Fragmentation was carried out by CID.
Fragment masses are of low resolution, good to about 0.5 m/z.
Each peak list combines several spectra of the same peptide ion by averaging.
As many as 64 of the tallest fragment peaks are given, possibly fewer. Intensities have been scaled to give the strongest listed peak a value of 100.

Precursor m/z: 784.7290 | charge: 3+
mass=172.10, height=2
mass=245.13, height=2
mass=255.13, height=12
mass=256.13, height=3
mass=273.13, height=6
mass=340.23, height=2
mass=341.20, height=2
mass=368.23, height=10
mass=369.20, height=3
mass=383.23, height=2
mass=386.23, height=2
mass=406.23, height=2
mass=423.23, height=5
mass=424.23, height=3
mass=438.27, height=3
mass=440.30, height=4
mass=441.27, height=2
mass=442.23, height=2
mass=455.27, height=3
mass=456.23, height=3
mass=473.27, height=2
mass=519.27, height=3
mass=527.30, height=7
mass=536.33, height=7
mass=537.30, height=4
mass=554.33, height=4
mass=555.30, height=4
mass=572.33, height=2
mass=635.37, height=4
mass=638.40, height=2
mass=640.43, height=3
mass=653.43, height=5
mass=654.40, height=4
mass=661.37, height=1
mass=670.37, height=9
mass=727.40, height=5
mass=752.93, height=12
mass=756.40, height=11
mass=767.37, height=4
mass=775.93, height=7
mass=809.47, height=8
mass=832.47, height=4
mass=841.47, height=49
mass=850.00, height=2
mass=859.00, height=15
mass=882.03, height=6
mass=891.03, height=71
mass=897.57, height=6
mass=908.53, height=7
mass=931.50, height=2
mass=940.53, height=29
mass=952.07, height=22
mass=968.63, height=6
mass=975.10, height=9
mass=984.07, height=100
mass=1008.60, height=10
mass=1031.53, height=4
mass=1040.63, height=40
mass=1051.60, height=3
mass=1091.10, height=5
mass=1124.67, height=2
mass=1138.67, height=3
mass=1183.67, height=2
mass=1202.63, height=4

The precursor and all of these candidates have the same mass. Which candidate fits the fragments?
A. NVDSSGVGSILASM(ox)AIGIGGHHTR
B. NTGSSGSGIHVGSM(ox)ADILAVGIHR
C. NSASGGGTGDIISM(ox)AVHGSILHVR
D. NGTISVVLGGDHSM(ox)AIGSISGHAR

Candidate D. Matched b and y fragment ions: 1 for A, 5 for B, 5 for C and 21 for D.

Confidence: very high, 99%
Interpreted peaks: 984.07 (y20²⁺), 891.03 (y18²⁺), 841.47 (b9 or y17²⁺), 1040.63 (y21²⁺), 940.53 (y19²⁺), 255.13 (b3-H2O), 756.40 (y15²⁺), 368.23 (b4-H2O), 670.37 (y13²⁺), 975.10 (y20-H2O²⁺), 527.30 (y5), 273.13 (b3), 897.57 (y9), 968.63 (y10), 727.40 (y7), 423.23 (y4-NH3), 653.43 (b7-H2O), 1091.10 (y22²⁺), 440.30 (y4), 832.47 (y17-H2O²⁺), 554.33 (b6-H2O), 1202.63 (y12), 640.43 (y6), 455.27 (b5-H2O), 931.50 (y19-H2O²⁺), 386.23 (b4), 245.13 (a3), 383.23 (y3), 172.10 (b2), 473.27 (b5), 572.33 (b6)